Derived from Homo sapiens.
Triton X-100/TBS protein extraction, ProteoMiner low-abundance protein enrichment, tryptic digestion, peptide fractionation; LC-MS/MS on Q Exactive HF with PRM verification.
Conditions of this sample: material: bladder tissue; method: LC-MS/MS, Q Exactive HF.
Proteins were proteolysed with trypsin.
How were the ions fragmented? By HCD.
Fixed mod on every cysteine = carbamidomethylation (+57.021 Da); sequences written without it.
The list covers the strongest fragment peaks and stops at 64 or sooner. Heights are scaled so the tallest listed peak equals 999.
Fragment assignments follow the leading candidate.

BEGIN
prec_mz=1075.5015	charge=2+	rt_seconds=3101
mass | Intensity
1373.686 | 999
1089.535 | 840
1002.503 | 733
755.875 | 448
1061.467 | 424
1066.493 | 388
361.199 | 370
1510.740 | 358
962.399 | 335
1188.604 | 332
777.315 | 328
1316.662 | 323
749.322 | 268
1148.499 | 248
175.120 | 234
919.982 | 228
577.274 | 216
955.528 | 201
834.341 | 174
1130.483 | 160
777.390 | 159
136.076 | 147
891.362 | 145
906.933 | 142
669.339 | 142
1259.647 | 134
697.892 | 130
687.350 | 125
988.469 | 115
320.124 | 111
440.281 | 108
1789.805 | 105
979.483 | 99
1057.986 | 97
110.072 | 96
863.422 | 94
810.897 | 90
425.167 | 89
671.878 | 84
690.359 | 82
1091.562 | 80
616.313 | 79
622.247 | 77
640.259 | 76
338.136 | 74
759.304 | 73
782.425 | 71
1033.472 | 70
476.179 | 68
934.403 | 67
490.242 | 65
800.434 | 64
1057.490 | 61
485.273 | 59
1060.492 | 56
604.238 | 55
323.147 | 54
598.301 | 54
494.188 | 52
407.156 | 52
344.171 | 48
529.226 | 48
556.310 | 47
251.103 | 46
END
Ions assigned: 110.072 -> Imm-H | 136.076 -> Imm-Y | 175.120 -> y1+ | 251.103 -> SY internal | 320.124 -> b3-H2O+ | 323.147 -> QHG internal | 338.136 -> b3+ | 344.171 -> y2-NH3+ | 361.199 -> y2+ | 407.156 -> b4-H2O+ | 425.167 -> b4+ | 490.242 -> y3+ | 494.188 -> b5-H2O+ | 577.274 -> y4+ | 622.247 -> b6-H2O+ | 640.259 -> b6+ | 687.350 -> y13++ | 690.359 -> y5+ | 749.322 -> a7+ | 755.875 -> y14++ | 759.304 -> b7-H2O+ | 777.315 -> b7+ | 777.390 -> y6+ | 810.897 -> y15-H2O++ | 834.341 -> b8+ | 863.422 -> y16++ | 891.362 -> b9+ | 906.933 -> y17++ | 934.403 -> a10+ | 962.399 -> b10+ | 988.469 -> y18++ | 1002.503 -> y8+ | 1033.472 -> a11+ | 1061.467 -> b11+ | 1066.493 -> parent-H2O++ | 1089.535 -> y9+ | 1130.483 -> b12-H2O+ | 1148.499 -> b12+ | 1188.604 -> y10+ | 1259.647 -> y11+ | 1316.662 -> y12+ | 1373.686 -> y13+ | 1510.740 -> y14+ | 1789.805 -> b18+
Rank 1: SSYSSQHGGAVSPQSLSEWR
Posterior probability: 0.99
PTMs: none
Calculated mass: 2148.9825 Da
Precursor mass error: +2.8 ppm
Matched intensity: 84%
Source protein: Membrane-associated phosphatidylinositol transfer protein 1 (PITPNM1, O00562)
Position in protein: 315-334
Protein's organism: Homo sapiens